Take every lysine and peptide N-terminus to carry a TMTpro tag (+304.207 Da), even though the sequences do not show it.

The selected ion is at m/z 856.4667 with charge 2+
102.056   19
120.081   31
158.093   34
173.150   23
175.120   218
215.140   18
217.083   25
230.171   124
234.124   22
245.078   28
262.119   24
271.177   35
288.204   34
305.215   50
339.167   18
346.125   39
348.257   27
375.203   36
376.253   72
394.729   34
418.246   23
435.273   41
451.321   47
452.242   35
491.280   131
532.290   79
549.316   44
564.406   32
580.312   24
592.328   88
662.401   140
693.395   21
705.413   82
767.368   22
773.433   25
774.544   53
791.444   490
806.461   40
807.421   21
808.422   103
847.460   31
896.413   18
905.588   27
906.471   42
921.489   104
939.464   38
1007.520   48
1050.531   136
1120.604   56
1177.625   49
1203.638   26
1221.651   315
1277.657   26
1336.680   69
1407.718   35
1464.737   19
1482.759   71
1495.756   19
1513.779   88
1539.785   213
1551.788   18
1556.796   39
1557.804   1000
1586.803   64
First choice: ADTLTDEINFLR (99%)
Molecular formula: C69[13C]7H123N17[15N]2O25
Calculated mass: 1710.9113 Da
Precursor error: +4.4 ppm
Bond coverage: 11 of 11
Precursor neutral mass: 1710.919 Da
Order not fixed by the main ion series: none
Peak annotations:
- Imm-E, 102.06
- Imm-F, 120.08
- y1-NH3, 158.09
- y1, 175.12
- internal-TL, 215.14
- internal-DT, 217.08
- internal-NF-CO, 234.12
- internal-DE, 245.08
- internal-NF, 262.12
- y2-NH3, 271.18
- y2, 288.20
- tag ion, 305.22
- internal-TDE, 346.13
- a1, 348.26
- internal-INF, 375.20
- b1, 376.25
- y3-NH3, 418.25
- y3, 435.27
- b2, 491.28
- y4-NH3, 532.29
- y4, 549.32
- b3, 592.33
- y5, 662.40
- b4, 705.41
- y6-H2O, 773.43
- y6, 791.44
- b5, 806.46
- parent-H2O 2+, 847.46
- y7, 906.47
- b6, 921.49
- y8, 1007.52
- b7, 1050.53
- y9, 1120.60
- y10-H2O, 1203.64
- y10, 1221.65
- b9, 1277.66
- y11, 1336.68

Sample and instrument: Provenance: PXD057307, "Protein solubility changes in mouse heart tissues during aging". Source organism: Mus musculus. Experimental condition: material: heart tissue; fraction: 31. The peptides result from digestion with trypsin. Spectra were acquired by HCD fragmentation; the instrument was Q Exactive HF.